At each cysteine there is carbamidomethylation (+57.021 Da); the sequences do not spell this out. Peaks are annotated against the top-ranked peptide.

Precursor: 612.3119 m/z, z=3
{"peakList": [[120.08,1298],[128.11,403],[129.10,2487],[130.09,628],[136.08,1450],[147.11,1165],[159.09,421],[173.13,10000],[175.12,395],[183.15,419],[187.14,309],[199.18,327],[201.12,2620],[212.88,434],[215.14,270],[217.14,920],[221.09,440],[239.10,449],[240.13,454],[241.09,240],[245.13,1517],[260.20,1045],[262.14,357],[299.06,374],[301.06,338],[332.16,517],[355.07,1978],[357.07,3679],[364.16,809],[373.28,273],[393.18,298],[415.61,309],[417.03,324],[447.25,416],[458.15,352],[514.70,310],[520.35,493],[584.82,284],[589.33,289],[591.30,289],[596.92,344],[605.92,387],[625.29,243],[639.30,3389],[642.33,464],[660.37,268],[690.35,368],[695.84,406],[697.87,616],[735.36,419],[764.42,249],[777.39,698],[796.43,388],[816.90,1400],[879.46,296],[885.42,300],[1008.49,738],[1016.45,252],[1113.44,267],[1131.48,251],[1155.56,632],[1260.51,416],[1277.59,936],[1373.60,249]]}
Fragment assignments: 129.10 y1-H2O, 130.09 y1-NH3, 147.11 y1, 173.13 a2, 201.12 b2, 262.14 y2, 332.16 b3, 393.18 y3, 639.30 y11++, 695.84 y12++, 1008.49 y8, 1277.59 y11
Putative peptide: TVMLIPGDKMNEIMDK [99%]
Mods: none | Theoretical neutral mass: 1833.9039 Da | Error: +5.4 ppm | Share of listed intensity explained: 44% | Bonds covered: 8 of 15 | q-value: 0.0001 | Protein: BRCA2 and CDKN1A-interacting protein (BCCIP, Q9P287) | Location: 292-307 | Taxon: Homo sapiens | Order taken from the database: T1-V2, P6-D8, K9-I13

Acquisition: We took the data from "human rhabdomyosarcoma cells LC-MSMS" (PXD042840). Sample from Homo sapiens. Digestion: trypsin. How were the spectra acquired? On Q Exactive HF, using HCD.